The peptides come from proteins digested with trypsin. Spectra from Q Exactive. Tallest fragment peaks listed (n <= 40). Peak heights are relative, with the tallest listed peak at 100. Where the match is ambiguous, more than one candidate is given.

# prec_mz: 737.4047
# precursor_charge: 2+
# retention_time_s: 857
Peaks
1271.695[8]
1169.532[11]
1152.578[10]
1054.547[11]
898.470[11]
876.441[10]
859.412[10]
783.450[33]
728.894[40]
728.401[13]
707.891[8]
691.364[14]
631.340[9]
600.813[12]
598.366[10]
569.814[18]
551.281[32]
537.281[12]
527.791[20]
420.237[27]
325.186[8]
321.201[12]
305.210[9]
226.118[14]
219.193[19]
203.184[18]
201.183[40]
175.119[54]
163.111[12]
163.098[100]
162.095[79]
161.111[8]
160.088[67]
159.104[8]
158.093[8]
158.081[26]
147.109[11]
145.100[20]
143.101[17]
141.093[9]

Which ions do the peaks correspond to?
y1-17 (158.093); y1 (175.119); whole tag (305.210); internal-PQV (325.186); b1 (420.237); y9^2 (527.791); b7^2 (551.281); y5 (598.366); b8^2 (600.813); b3 (691.364); prec-18^2 (728.401); prec-17^2 (728.894); y7 (783.450); b5-17 (859.412); b5 (876.441); y8 (898.470)

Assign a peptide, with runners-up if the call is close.
[iTRAQ8plex]-DRDGQPQVVR
Posterior probability: 0.99

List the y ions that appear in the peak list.
y1, y5, y7, y8 and y9.

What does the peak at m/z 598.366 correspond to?
That peak, m/z 598.366, is y5: the last 5 residues (PQVVR), charge 1+.